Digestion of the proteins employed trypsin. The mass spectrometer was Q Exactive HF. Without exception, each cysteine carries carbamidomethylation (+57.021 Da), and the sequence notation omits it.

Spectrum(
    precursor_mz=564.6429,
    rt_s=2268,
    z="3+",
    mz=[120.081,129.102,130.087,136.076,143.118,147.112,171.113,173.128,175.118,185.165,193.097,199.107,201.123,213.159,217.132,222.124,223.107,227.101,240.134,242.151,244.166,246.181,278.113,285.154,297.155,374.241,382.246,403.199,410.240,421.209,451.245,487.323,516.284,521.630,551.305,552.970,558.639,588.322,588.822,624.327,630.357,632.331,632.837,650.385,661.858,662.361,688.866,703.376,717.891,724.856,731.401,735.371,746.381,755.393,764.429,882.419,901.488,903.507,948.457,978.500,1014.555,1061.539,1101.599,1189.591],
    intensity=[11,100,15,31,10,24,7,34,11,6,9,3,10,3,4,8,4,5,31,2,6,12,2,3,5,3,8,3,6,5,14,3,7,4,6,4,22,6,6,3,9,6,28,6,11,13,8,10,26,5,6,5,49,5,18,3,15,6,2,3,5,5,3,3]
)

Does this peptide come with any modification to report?
No modification to report.

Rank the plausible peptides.
EKGIYSLHNYLQVK
Est. probability: 0.99
Lower-ranked matches: none in contention

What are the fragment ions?
y1-H2O (129.102); b2-H2O (240.134); immonium Y (136.076); y10 2+ (632.837); y12 2+ (717.891); y1 (147.112); p-H2O 3+ (558.639); y6 (764.429); y1-NH3 (130.087); y7 (901.488); y7 2+ (451.245); y2 (246.181); y9 2+ (551.305); y4 2+ (244.166); y5 (650.385); b4-H2O (410.240); b3-H2O (297.155); internal GIYS (421.209); y13 3+ (521.630); y9 (1101.599); y3 (374.241); y4 (487.323); y10-NH3 2+ (624.327)